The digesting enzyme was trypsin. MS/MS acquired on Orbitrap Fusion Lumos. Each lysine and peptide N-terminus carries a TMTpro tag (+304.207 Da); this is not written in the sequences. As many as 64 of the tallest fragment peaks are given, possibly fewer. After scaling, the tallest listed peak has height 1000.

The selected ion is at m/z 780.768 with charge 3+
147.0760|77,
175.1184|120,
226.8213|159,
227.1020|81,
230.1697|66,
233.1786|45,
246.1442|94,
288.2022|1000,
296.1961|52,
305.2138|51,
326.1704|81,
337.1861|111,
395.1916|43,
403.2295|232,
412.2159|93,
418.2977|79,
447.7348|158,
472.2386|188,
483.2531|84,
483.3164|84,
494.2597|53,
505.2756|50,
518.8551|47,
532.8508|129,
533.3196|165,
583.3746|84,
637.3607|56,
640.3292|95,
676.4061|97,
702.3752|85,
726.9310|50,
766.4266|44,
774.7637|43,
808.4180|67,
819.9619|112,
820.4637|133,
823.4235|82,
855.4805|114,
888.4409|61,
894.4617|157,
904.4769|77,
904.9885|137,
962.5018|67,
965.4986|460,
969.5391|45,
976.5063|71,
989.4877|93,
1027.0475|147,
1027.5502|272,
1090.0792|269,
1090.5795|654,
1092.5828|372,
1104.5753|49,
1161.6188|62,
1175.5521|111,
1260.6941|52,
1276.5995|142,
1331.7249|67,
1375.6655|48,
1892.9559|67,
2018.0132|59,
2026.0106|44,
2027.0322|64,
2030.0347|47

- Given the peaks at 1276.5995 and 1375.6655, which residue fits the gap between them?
  Between the peaks lies a gap of 99.0660, matching valine (V), for which the residue mass is 99.0684.

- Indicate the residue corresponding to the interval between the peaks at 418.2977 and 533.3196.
  The residue matching the gap of 115.0219 is aspartate (D), residue mass 115.0269.

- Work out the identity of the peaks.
  175.12 = y1 | 288.20 = y2 | 403.23 = y3 | 702.38 = y6 | 888.44 = y8 | 989.49 = y9 | 1175.55 = y11 | 1276.60 = y12 | 1375.67 = y13 | 418.30 = b1 | 533.32 = b2 | 483.32 = b3++ | 532.85 = b4++ | 583.37 = b5++ | 676.41 = b7++ | 726.93 = b8++ | 819.96 = b10++ | 855.48 = b11++ | 969.54 = b13++ | 1027.05 = b14++ | 774.76 = precursor-H2O+++ | 305.21 = cleaved tag | 820.46 = b10++ 13C | 1027.55 = b14++ 13C

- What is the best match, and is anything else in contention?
  LDKVTGETGEAIDDLR [near certain, 99%]

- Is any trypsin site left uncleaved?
  1 in total, after K3.

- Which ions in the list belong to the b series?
  b1, b2, b3, b4, b5, b7, b8, b10, b11, b13 and b14.